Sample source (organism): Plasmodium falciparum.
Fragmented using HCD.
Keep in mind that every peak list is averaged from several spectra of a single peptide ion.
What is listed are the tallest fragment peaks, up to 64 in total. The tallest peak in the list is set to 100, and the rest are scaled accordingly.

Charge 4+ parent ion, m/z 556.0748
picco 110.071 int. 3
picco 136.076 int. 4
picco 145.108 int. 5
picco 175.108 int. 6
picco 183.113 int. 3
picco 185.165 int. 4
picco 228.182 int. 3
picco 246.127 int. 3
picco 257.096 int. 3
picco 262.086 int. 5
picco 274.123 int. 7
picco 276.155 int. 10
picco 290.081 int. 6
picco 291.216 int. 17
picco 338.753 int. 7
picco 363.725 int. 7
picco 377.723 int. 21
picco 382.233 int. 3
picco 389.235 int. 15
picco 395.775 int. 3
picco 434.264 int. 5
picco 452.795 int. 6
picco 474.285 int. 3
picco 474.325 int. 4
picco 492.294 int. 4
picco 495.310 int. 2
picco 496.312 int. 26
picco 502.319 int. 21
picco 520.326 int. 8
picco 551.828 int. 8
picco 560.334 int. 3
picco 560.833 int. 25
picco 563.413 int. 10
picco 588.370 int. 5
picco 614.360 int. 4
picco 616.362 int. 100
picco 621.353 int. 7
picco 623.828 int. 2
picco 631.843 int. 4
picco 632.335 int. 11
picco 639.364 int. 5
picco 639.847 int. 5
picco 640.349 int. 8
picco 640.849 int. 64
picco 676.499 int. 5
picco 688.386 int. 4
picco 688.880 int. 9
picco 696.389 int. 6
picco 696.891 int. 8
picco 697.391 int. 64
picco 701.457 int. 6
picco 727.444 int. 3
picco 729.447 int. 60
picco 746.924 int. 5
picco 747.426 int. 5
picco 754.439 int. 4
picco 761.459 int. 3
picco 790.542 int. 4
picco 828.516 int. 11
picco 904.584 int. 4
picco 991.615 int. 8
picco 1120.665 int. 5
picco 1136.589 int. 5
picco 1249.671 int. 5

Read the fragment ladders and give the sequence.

The precursor at m/z 556.0748 with charge 4+ has a neutral mass of 2220.270 Da.

y series (read from the C-terminus; start 19.018, water plus a proton):
y1 291.216: +272.198 = K(+144.10)
y2 563.413: +272.197 = K(+144.10)
y3 676.499: +113.086 = L/I
y4 790.542: +114.043 = N
y5 904.584: +114.042 = N
y6 991.615: +87.031 = S
y7 1120.665: +129.050 = E
Last y ion to whole peptide (MH+): 1100.61 = a gap of unknown composition

Here is the b series, read from the N-terminus and starting from a proton (1.007):
b2 389.235: +388.228 = possibly F + P, or L/I + M, after taking off the terminal +144.10
b3 502.319: +113.084 = L/I
b4 616.362: +114.043 = N
b5 729.447: +113.085 = L/I
b6 828.516: +99.069 = V

From b 828.516, y 1120.665 and the neutral mass: 273.10 = possibly S + W

These singly charged ions give only part of the sequence: [388.228 Da]LNLV[273.10 Da]ESNNLK(+144.10)K(+144.10). I and L are not distinguished.

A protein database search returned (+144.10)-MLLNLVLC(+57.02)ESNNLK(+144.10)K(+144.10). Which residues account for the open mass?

Gap 388.228 -> (+144.10)-ML (388.227)
Gap 273.10 -> LC(+57.02) (273.115)
Total: 2220.270 Da calculated, 2220.270 Da from the precursor.

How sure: confident, 99%
Peak annotations: 291.22 = y1, 563.41 = y2, 676.50 = y3, 338.75 = y3 2+, 790.54 = y4, 395.78 = y4 2+, 904.58 = y5, 452.80 = y5 2+, 991.62 = y6, 496.31 = y6 2+, 1120.67 = y7, 560.83 = y7 2+, 640.85 = y8 2+, 697.39 = y9 2+, 746.92 = y10 2+, 389.24 = b2, 502.32 = b3, 616.36 = b4, 729.45 = b5, 828.52 = b6, 631.84 = y8-H2O 2+, 632.34 = y8-NH3 2+, 688.39 = y9-H2O 2+, 688.88 = y9-NH3 2+, 474.33 = a3, 588.37 = a4, 701.46 = a5, 246.13 = int(LC(+57.02)-CO), 262.09 = int(C(+57.02)E-CO), 274.12 = int(LC(+57.02)), 290.08 = int(C(+57.02)E), 145.11 = tag ion, 747.43 = y10 2+ isotope